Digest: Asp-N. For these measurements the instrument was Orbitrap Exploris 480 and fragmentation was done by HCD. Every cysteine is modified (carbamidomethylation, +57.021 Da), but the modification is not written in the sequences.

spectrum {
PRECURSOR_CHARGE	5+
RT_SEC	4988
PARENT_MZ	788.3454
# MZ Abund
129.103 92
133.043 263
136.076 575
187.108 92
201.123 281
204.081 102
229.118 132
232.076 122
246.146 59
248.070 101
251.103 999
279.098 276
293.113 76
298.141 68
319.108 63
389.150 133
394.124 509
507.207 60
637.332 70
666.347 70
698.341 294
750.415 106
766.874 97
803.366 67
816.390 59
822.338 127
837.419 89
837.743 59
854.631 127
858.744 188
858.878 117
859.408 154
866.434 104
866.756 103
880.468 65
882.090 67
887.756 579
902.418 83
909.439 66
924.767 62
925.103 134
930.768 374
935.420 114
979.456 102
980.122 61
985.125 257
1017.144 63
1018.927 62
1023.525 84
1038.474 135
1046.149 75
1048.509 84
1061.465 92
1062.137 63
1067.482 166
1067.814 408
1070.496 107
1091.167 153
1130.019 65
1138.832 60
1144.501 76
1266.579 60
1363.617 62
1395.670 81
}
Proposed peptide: DYDLCASCYESGATTTRHTTDHPM(ox)QCILTRVDF (fairly high, 90%)
Mods: oxidation on M24; Explained intensity: 70%; Order taken from the database: D1-Y2, G12-D21, P23-Q25, C26-I27, T29-F33
Fragment matches: 133.043 immonium C(cam), 136.076 immonium Y, 201.123 internal DL-CO, 204.081 internal CA-CO, 229.118 internal DL, 232.076 internal CA, 248.070 internal SC, 251.103 a2, 279.098 b2, 293.113 internal YE, 319.108 internal CAS, 389.150 internal DLC, 394.124 b3, 507.207 b4, 637.332 y5, 666.347 y11-CH4SO++, 698.341 y11++, 750.415 y6, 766.874 y12++, 858.744 y22+++, 887.756 y23+++, 930.768 y24+++, 985.125 y25+++, 1023.525 y8, 1038.474 y26+++, 1067.482 y27+++, 1067.814 y27+++ M+1, 1091.167 y28+++, 1144.501 y29+++, 1395.670 y11